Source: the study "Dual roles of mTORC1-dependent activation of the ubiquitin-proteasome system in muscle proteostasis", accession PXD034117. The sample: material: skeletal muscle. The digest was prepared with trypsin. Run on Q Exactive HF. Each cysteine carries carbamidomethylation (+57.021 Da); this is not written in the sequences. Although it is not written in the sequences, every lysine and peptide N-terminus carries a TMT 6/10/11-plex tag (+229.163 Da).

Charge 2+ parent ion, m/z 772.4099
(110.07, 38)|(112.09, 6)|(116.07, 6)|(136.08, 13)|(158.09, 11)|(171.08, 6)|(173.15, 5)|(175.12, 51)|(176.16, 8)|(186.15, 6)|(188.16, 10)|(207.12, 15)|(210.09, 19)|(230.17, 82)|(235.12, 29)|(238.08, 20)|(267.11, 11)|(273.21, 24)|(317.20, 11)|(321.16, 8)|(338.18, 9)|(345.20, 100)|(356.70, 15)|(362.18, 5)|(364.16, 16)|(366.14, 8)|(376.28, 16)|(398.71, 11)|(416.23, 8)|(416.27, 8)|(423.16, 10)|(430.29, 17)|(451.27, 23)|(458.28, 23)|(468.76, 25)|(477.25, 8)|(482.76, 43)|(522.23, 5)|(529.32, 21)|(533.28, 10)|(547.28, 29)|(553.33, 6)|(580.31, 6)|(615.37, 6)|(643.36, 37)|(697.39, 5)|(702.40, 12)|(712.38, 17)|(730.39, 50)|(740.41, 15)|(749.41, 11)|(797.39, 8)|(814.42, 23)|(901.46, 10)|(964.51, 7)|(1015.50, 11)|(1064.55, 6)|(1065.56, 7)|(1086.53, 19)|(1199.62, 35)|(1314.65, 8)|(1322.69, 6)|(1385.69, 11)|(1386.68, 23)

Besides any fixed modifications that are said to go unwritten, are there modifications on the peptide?
No, none.

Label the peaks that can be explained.
imm H at 110.07; imm R-17 at 112.09; imm Y at 136.08; y1-17 at 158.09; y1 at 175.12; internal PH-28 at 207.12; cleaved tag at 230.17; internal PH at 235.12; internal HE at 267.11; a1 at 317.20; y2-17 at 321.16; y2 at 338.18; b1 at 345.20; internal PHE at 364.16; y6-18^2+ at 398.71; a2 at 430.29; y3 at 451.27; b2 at 458.28; internal PHEL at 477.25; b7^2+ at 482.76; b3 at 529.32; b8^2+ at 547.28; y4 at 580.31; a4 at 615.37; b4 at 643.36; a5 at 702.40; b5-18 at 712.38; b5 at 730.39; y6-17 at 797.39; y6 at 814.42; y7 at 901.46; b7 at 964.51; y8 at 1015.50; y9 at 1086.53; y10 at 1199.62

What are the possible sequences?
1. DIANSPHELYR (prob. 99%)